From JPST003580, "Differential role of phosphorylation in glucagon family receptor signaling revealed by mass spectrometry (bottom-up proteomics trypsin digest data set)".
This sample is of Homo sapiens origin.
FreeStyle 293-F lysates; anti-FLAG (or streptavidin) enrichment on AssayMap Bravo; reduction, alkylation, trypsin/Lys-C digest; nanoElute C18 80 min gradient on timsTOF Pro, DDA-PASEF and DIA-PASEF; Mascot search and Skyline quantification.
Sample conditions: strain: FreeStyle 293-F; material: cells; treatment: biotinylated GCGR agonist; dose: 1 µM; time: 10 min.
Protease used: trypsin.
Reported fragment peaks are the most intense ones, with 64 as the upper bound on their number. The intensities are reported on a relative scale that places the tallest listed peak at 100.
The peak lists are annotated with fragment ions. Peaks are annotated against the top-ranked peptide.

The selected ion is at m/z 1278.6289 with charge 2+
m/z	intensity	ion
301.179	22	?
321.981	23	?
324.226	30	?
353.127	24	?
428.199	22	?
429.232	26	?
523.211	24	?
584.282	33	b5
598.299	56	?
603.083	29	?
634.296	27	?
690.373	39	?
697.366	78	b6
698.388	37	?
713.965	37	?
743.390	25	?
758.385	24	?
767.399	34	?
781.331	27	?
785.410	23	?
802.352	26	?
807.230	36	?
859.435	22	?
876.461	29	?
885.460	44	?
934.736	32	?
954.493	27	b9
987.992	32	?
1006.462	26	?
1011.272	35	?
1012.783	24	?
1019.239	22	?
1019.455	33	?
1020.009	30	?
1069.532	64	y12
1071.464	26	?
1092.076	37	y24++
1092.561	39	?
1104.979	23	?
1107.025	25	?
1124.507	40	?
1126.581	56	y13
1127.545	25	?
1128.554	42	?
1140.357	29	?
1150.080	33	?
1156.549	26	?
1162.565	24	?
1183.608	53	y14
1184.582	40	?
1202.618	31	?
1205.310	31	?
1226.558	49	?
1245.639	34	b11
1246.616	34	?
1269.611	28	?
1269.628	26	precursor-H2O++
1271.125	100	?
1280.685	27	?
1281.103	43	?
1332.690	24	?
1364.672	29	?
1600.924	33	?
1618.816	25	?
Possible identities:
- VC[Carbamidomethyl]NPIISGLYQGAGGPGPGGFGAQGPK | tentative
Neutral mass: 2555.243 Da